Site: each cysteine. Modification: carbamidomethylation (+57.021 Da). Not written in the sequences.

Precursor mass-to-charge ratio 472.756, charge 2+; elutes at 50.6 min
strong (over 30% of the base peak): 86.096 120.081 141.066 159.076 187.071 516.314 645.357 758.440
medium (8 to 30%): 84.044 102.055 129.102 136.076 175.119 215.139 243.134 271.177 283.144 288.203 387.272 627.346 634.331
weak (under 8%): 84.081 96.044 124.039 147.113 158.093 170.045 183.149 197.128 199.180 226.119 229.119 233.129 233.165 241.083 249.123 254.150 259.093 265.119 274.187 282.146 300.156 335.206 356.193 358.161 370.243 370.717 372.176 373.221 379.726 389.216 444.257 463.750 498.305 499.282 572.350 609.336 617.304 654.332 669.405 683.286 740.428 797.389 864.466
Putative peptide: GELEEVLR (confidence 99%)
Chemical formula: C40H69N11O15
Theoretical neutral mass: 943.4975 Da
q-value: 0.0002
Peak labels: imm E-H2O = 84.044, imm L/I = 86.096, imm E = 102.055, y(1)-NH3 = 158.093, a(2) = 159.076, y(1) = 175.119, b(2) = 187.071, int EL-CO = 215.139, int EV = 229.119, int EE-H2O = 241.083, int EL = 243.134, int EE = 259.093, y(2)-NH3 = 271.177, b(3)-H2O = 282.146, y(2) = 288.203, b(3) = 300.156, int EEV = 358.161, y(3)-NH3 = 370.243, y(6)-H2O++ = 370.717, int ELE = 372.176, y(6)++ = 379.726, y(3) = 387.272, prec-H2O++ = 463.750, y(4)-H2O = 498.305, y(4) = 516.314, y(5)-H2O = 627.346, y(5) = 645.357, y(6)-H2O = 740.428, y(6) = 758.440

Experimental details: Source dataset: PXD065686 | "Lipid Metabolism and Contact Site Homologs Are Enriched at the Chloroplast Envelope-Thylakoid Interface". The origin of the sample is Lathyrus oleraceus. Sample conditions: material: chloroplast membrane fraction; extract: sucrose gradient membrane fraction, in-gel tryptic digest. The enzyme used for digestion was trypsin. These spectra were measured on Orbitrap Eclipse.